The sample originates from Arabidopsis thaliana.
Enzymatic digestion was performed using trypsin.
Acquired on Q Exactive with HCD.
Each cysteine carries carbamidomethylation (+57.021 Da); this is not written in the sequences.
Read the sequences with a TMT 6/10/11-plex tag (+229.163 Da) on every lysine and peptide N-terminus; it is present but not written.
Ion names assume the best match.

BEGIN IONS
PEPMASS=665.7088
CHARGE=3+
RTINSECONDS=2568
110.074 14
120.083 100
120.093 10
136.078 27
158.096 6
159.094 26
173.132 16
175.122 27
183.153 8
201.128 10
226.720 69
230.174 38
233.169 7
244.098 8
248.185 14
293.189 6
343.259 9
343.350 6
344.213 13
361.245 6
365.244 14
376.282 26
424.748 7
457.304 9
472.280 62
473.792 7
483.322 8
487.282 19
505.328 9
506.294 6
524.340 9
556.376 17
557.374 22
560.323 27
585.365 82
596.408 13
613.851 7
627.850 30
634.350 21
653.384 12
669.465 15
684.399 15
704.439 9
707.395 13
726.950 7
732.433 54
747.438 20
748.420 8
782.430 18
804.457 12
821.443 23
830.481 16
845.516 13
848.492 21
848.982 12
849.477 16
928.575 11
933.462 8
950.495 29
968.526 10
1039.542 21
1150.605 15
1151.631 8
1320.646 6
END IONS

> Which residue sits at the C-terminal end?
Arginine, written R.

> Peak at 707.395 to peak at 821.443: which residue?
Between the peaks lies a gap of 114.048, matching asparagine (N), for which the residue mass is 114.043.

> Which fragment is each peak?
175.12 y1 +R; 560.32 y5; 707.40 y6 +F; 821.44 y7 +N; 1150.61 y10 +TVE; 472.28 b2 +NQ; 585.37 b3 +I; 732.43 b4 +F; 845.52 b5 +I; 158.10 y1-NH3; 933.46 y8-NH3; 557.37 a3; 704.44 a4; 173.13 int TV-CO; 201.13 int TV; 244.10 int EN; 120.08 imm(F); 230.17 cleaved tag

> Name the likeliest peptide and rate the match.
- NQIFITVENFGLNTR (near certain, 99%)

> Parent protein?
NAD(P)H-quinone oxidoreductase subunit 5, chloroplastic (ndhF, P56752), residues 521 to 535.

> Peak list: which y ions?
y1, y5, y6, y7 and y10.

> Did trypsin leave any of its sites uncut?
Zero.

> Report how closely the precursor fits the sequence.
The expected m/z is 665.7002, making the error +12.9 ppm.